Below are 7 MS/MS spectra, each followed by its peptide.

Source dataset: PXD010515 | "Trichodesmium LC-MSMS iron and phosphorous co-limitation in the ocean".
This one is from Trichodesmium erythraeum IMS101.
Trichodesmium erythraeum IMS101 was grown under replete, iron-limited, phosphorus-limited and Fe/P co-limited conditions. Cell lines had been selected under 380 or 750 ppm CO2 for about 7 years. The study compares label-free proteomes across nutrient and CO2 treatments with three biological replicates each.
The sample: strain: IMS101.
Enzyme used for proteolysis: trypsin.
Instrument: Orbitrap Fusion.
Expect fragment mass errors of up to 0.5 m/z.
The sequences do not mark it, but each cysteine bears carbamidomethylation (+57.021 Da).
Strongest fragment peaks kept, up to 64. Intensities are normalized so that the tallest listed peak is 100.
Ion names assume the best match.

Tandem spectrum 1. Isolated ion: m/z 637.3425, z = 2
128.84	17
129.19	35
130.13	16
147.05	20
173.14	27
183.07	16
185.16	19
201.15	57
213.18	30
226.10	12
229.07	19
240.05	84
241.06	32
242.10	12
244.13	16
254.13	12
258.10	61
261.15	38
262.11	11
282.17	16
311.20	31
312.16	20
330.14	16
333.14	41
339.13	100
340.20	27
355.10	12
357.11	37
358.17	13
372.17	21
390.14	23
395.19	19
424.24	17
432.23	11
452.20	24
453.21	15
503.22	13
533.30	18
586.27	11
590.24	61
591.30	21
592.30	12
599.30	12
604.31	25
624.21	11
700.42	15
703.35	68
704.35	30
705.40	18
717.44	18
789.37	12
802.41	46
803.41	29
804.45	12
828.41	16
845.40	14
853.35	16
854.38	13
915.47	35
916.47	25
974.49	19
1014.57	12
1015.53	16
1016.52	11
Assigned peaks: 129.19 is y1-H2O, 147.05 is y1, 173.14 is a2, 183.07 is b2-H2O, 201.15 is b2, 282.17 is b3-H2O, 333.14 is y2, 432.23 is y3, 533.30 is y4, 586.27 is y5-H2O, 604.31 is y5, 700.42 is y6-NH3, 717.44 is y6, 828.41 is y7-NH3, 845.40 is y7, 974.49 is y8
Suggested sequence: EAVEQIATVWK - 99%
Matched intensity: 23%
Cleavages seen: 9 of 10
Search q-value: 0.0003
Measured neutral mass: 1272.670 Da

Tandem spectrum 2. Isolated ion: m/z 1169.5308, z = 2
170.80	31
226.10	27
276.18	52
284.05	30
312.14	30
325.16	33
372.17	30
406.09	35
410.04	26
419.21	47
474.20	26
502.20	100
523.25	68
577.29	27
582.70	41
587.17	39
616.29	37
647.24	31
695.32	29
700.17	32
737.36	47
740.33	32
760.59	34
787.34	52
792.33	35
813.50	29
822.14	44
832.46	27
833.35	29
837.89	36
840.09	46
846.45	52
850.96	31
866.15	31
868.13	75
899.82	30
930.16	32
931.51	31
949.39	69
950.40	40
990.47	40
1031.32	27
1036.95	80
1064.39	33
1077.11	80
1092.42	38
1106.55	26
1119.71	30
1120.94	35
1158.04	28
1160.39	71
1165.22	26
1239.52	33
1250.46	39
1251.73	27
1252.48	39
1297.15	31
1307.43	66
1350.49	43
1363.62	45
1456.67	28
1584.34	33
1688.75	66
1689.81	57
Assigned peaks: 276.18 is y2, 502.20 is y4, 616.29 is y5, 949.39 is y8, 950.40 is y8 isotope, 1064.39 is y9, 1160.39 is parent-H2O++, 1250.46 is y10, 1363.62 is y11
Suggested sequence: GLGEM(ox)M(ox)PVQLWDTTMNPETR - 90%
Matched intensity: 19%
Cleavages seen: 7 of 19
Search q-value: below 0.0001
Measured neutral mass: 2337.047 Da

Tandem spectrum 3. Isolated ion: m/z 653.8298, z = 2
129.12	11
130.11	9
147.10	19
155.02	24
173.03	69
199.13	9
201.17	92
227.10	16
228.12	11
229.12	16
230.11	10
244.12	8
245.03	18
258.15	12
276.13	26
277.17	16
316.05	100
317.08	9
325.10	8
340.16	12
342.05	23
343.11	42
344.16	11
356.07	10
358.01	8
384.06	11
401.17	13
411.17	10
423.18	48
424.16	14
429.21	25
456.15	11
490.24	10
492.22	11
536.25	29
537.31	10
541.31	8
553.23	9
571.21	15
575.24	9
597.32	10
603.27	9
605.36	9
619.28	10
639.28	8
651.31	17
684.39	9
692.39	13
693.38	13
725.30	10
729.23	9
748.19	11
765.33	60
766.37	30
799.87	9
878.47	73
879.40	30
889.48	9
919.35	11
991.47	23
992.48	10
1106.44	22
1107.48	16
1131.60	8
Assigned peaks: 129.12 is y1-H2O, 147.10 is y1, 173.03 is a2, 201.17 is b2, 258.15 is y2-H2O, 276.13 is y2, 316.05 is b3, 401.17 is a4, 411.17 is b4-H2O, 423.18 is y3, 424.16 is y3 isotope, 429.21 is b4, 536.25 is y4, 537.31 is y4 isotope, 639.28 is b6-NH3, 651.31 is y5, 765.33 is y6, 766.37 is y6 isotope, 878.47 is y7, 879.40 is y7 isotope, 991.47 is y8, 992.48 is y8 isotope, 1106.44 is y9, 1107.48 is y9 isotope
Suggested sequence: AEDLLNDLFEK - 99%
Matched intensity: 61%
Cleavages seen: 9 of 10
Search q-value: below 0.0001
Measured neutral mass: 1305.645 Da

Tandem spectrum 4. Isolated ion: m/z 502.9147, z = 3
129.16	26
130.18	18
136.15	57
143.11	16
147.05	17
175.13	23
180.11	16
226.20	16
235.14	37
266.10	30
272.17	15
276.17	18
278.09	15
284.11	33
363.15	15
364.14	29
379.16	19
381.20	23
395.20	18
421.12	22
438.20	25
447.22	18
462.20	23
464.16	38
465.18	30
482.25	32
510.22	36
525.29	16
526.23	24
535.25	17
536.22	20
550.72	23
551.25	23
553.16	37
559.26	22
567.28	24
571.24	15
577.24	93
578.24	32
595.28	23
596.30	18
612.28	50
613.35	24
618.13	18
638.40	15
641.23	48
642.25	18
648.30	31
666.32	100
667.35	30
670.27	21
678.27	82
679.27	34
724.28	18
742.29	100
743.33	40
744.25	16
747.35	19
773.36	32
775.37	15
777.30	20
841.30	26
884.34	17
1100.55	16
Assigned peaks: 129.16 is a2 or y1-H2O, 147.05 is y1, 266.10 is a3, 276.17 is b3-H2O, 278.09 is y2, 379.16 is y3, 395.20 is b4, 421.12 is y7++, 464.16 is b5-H2O, 482.25 is b5, 526.23 is y4, 567.28 is a6, 577.24 is b6-H2O, 578.24 is b6-H2O isotope, 595.28 is b6, 641.23 is y5, 642.25 is y5 isotope, 648.30 is b7-H2O, 666.32 is b7, 667.35 is b7 isotope, 724.28 is y6-H2O, 742.29 is y6, 743.33 is y6 isotope, 747.35 is b8-H2O, 841.30 is y7
Suggested sequence: GVHTSIAVTDM(ox)TMK - 95%
Matched intensity: 47%
Cleavages seen: 10 of 13
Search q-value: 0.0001
Measured neutral mass: 1505.722 Da

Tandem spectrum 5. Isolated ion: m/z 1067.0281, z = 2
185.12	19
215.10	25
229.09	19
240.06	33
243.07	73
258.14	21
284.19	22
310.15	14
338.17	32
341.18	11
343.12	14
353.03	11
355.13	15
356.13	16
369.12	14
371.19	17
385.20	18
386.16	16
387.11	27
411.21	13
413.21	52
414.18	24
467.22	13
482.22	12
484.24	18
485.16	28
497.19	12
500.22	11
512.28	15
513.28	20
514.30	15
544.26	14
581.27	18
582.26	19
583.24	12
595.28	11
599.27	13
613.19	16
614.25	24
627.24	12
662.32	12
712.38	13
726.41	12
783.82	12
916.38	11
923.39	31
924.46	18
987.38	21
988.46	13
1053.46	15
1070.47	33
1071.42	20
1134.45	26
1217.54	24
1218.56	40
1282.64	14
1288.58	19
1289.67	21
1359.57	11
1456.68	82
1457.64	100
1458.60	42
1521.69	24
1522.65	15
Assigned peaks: 215.10 is a2, 243.07 is b2, 338.17 is b3-H2O, 356.13 is b3, 467.22 is b4-H2O, 485.16 is b4, 595.28 is b5-H2O, 613.19 is b5, 712.38 is y13++, 726.41 is y6, 987.38 is y9, 988.46 is y9 isotope, 1134.45 is y10
Suggested sequence: ELIEQPAAFFGGFFSGM(ox)LR - 90%
Matched intensity: 21%
Cleavages seen: 8 of 18
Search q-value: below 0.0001
Measured neutral mass: 2132.042 Da

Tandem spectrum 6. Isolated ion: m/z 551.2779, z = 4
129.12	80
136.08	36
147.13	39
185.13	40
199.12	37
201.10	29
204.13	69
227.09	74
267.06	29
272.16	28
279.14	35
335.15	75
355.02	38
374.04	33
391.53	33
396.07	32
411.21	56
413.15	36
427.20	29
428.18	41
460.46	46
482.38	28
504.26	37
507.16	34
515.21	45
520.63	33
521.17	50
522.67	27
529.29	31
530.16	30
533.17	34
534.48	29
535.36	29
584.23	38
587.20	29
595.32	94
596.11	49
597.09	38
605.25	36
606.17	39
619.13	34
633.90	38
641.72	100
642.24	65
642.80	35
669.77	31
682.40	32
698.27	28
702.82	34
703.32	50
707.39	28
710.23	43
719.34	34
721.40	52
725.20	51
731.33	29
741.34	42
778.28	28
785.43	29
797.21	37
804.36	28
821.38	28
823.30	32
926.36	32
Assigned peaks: 129.12 is y1-H2O, 136.08 is Y immonium, 147.13 is y1, 201.10 is a2, 204.13 is y2, 272.16 is b5++, 335.15 is y3, 584.23 is b10++, 595.32 is y5, 641.72 is b11++, 707.39 is y6-NH3, 731.33 is b13-NH3++ or b13-H2O++, 804.36 is b14++ or y7-NH3, 821.38 is y7
Suggested sequence: LDKEGPQHYVDVPEFLMGK - 99%
Matched intensity: 27%
Cleavages seen: 8 of 18
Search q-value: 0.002
Measured neutral mass: 2201.082 Da

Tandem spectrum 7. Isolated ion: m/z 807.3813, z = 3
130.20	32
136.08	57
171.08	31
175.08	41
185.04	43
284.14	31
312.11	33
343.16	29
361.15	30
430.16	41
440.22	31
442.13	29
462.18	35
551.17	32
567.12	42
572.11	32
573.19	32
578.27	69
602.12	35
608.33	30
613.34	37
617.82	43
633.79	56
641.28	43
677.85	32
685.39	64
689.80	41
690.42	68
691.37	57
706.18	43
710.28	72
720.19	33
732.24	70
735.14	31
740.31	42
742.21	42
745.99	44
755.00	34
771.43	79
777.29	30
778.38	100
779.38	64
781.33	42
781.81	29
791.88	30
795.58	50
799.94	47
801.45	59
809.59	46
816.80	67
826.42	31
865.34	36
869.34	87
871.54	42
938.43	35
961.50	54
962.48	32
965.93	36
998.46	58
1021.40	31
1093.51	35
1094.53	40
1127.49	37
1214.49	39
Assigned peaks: 136.08 is Y immonium, 175.08 is y1, 361.15 is b7++, 442.13 is b8++, 578.27 is y5, 720.19 is b7, 740.31 is b14++, 778.38 is y7, 779.38 is y7 isotope, 801.45 is parent-H2O+++, 865.34 is b16++ or b8-H2O, 998.46 is y9, 1093.51 is b10, 1127.49 is y10, 1214.49 is y11
Suggested sequence: ELGSGM(ox)EYPILSEGYSLTSNTR - 90%
Matched intensity: 26%
Cleavages seen: 10 of 21
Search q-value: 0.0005
Measured neutral mass: 2419.122 Da